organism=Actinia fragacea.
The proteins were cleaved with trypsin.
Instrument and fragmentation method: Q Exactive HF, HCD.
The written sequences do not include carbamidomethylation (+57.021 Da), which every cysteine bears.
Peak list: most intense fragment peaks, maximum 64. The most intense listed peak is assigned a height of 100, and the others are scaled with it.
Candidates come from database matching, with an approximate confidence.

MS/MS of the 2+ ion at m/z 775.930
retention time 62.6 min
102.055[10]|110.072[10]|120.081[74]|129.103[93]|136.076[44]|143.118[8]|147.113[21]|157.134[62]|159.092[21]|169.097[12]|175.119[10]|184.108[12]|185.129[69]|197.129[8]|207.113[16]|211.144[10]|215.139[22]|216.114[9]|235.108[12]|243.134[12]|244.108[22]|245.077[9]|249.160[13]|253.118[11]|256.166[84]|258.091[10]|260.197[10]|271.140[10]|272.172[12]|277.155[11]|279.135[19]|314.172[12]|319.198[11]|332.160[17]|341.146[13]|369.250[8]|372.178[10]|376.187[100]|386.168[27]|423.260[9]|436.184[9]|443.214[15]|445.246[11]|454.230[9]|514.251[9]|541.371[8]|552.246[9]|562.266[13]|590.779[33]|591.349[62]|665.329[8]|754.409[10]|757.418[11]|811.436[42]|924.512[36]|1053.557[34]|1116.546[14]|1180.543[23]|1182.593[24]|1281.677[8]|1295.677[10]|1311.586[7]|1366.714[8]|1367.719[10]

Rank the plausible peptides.
AIAIEEIGYPAYIK (99%)

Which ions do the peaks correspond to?
102.055 (immonium E), 129.103 (y1-18), 136.076 (immonium Y), 147.113 (y1), 157.134 (a2), 185.129 (b2), 256.166 (b3), 260.197 (y2), 314.172 (internal-AIE), 332.160 (internal-YPA), 369.250 (b4), 372.178 (internal-IEE), 423.260 (y3), 443.214 (internal-AIEE), 445.246 (internal-PAYI), 591.349 (y5), 754.409 (y6), 811.436 (y7), 924.512 (y8), 1053.557 (y9), 1182.593 (y10), 1295.677 (y11), 1366.714 (y12), 1367.719 (y12+i)

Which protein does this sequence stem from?
Endothelin-converting enzyme 1-like isoform X2 (LOC116304220, A0A6P8IRK7, Actinia tenebrosa), residues 477 to 490.

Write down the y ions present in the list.
y1, y2, y3, y5, y6, y7, y8, y9, y10, y11 and y12.